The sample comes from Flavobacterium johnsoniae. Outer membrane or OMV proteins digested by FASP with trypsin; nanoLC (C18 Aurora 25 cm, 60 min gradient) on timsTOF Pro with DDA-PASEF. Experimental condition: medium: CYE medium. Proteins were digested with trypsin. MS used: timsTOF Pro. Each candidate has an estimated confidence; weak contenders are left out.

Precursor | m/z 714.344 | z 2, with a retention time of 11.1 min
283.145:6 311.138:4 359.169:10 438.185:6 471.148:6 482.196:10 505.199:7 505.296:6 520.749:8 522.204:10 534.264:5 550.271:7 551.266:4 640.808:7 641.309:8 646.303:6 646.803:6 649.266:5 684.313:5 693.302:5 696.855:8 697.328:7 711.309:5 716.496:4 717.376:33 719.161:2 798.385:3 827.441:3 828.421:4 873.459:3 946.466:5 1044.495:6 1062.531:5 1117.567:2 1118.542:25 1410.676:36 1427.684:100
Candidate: FYGNTQPDKTEK
Reliability: very likely, 90%
Molecular formula: C63H94N16O22
Monoisotopic mass: 1426.6729 Da
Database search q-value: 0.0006
Precursor neutral mass: 1426.673 Da
Order taken from the database: G3-N4, T5-Q6, P7-D8, K9-K12
Marked peaks:
  505.296 y4
  717.376 y6
  640.808 y11 2+
  311.138 b2
  482.196 b4
  711.309 b6
  550.271 y10-H2O 2+
  693.302 b6-H2O
  283.145 a2
  1427.684 p
  641.309 y11 2+ isotope